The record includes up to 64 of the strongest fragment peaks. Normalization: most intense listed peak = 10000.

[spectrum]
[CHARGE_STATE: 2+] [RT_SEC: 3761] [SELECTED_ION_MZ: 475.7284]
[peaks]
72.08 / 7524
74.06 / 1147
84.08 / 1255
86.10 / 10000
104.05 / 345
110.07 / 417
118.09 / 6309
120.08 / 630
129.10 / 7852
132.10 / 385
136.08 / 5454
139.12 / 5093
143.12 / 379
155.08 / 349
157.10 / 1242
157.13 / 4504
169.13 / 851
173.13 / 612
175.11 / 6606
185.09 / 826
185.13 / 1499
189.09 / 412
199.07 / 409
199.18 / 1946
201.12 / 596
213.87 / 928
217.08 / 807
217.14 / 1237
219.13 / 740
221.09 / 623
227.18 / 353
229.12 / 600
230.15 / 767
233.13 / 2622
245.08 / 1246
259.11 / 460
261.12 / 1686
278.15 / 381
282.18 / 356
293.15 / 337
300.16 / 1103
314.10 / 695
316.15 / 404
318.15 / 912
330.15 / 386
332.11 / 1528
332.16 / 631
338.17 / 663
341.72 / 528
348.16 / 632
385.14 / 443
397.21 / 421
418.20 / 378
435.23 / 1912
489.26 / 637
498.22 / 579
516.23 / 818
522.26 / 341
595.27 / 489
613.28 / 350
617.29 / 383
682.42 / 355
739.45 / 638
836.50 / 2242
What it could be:
- ALDESPYGV - 99%
PTMs: none | Molecular formula: C42H63N9O16 | Theoretical neutral mass: 949.4393 Da | Intensity explained: 65% | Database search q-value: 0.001 | Source protein: L-fucose dehydrogenase (HSD17B14, Q9BPX1) | Organism: Homo sapiens
Matched peaks: y1 118.09, y2 175.11, y3 338.17, y4 435.23, y5 522.26, b2 185.13, b3 300.16, b5 516.23, b6 613.28, y2-H2O 157.10, b5-H2O 498.22, b6-H2O 595.27, a2 157.13, int(SP) 185.09, int(ES-CO) 189.09, int(ES-H2O) 199.07, int(LD-CO) 201.12, int(ES) 217.08, int(YG) 221.09, int(LD) 229.12, int(PY-CO) 233.13, int(DE) 245.08, int(PY) 261.12, int(DES-H2O) 314.10, int(PYG) 318.15, int(SPY-H2O) 330.15, int(DES) 332.11, int(SPY) 348.16, immonium V 72.08, immonium L/I 86.10, immonium Y 136.08

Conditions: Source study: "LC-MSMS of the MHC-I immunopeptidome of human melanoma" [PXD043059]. Organism(s): Homo sapiens. The sample: extract: MHC class I immunoprecipitated peptides. Was there a digestion step? No, the peptides were measured without protease treatment. Data acquired on orbitrap.